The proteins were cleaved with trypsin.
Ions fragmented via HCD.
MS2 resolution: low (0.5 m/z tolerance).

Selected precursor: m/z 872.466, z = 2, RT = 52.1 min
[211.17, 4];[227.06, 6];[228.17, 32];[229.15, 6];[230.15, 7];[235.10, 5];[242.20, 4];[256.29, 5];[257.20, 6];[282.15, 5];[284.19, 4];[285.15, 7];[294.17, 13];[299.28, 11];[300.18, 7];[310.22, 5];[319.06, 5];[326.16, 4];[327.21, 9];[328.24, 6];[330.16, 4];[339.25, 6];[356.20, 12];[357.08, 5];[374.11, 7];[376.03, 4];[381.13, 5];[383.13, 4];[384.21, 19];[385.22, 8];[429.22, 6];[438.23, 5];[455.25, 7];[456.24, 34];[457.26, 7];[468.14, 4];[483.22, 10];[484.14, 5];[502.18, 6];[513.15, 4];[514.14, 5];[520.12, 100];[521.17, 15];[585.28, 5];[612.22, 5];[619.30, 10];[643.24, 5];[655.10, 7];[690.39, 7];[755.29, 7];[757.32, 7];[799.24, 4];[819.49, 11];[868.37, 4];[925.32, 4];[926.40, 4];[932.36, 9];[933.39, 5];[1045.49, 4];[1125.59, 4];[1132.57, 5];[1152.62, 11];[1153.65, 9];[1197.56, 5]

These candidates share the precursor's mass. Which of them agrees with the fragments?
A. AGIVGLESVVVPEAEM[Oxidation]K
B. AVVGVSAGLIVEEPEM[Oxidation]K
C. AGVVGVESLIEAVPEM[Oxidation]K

C; AGVVGVESLIEAVPEM[Oxidation]K. b and y ions matched in the spectrum: 4 for A, 4 for B and 15 for C.

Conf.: high, 99%
Assigned peaks:
- 228.17: b3
- 294.17: y2
- 299.28: a4
- 327.21: b4
- 356.20: a5
- 384.21: b5
- 455.25: a6
- 483.22: b6
- 502.18: y4-H2O
- 520.12: y4
- 521.17: y4 isotope
- 619.30: y5
- 690.39: y6
- 819.49: y7
- 932.36: y8
- 933.39: y8 isotope
- 1045.49: y9
- 1125.59: b12
- 1132.57: y10